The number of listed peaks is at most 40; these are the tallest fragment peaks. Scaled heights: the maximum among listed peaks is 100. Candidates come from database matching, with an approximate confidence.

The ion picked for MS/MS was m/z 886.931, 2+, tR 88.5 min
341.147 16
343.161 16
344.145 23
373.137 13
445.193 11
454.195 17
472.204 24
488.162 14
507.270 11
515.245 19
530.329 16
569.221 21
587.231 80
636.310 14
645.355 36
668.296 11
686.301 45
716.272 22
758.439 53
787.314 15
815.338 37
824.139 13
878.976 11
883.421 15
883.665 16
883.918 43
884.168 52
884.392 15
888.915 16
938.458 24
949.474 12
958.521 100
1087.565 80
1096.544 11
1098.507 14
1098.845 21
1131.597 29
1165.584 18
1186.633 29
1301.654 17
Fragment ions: no ion series assigned
Rank 1: none found
Measured neutral mass: 1771.847 Da

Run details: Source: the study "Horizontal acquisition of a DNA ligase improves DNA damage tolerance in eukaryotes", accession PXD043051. The sample was prepared from Adineta vaga. Enzyme: trypsin. Acquisition was done on timsTOF Pro.